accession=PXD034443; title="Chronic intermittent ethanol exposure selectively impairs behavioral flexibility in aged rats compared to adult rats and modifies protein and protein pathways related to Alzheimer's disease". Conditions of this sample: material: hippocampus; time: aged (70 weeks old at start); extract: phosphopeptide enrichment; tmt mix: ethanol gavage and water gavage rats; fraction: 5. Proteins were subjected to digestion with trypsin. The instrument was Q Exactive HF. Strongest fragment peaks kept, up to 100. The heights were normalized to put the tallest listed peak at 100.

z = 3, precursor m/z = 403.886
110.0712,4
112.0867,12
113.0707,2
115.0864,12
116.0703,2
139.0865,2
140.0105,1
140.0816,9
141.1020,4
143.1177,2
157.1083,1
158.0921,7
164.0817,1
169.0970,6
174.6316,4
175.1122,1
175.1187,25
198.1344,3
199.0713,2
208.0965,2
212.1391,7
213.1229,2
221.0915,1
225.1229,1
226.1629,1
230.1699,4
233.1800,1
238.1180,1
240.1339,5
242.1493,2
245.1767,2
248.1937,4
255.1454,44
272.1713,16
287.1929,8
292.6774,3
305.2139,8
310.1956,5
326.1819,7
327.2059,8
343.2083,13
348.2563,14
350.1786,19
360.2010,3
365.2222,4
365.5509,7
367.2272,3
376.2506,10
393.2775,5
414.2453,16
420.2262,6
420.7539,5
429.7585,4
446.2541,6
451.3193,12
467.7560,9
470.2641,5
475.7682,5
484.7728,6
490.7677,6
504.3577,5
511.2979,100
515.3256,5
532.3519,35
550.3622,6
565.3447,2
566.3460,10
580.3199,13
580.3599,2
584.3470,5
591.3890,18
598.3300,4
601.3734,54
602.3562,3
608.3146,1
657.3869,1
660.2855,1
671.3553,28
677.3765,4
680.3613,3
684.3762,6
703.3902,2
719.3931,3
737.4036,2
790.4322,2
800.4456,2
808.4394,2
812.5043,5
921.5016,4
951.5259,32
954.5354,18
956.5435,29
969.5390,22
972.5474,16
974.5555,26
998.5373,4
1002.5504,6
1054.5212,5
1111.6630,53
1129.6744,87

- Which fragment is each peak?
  {"112.0867": "immonium R-NH3", "141.1020": "int PA-CO", "157.1083": "y1-H2O", "158.0921": "y1-NH3", "169.0970": "int PA", "175.1187": "y1", "240.1339": "int PAA", "255.1454": "y2-NH3", "272.1713": "y2", "305.2139": "cleaved tag", "326.1819": "y3-NH3", "343.2083": "y3", "348.2563": "a1", "350.1786": "b3²⁺", "376.2506": "b1", "414.2453": "y4", "420.7539": "b6-H3PO4²⁺", "504.3577": "a2", "511.2979": "y5", "515.3256": "b2-NH3", "532.3519": "b2", "580.3199": "y6-H3PO4", "601.3734": "b3-H3PO4", "660.2855": "y6-H2O", "671.3553": "a3"}

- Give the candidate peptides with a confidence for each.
  (tmtpro)-ARS(ph)PAAPR (good, 90%)

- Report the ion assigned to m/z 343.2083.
  At m/z 343.2083: y3, corresponding to the last 3 residues (APR), charge 1+.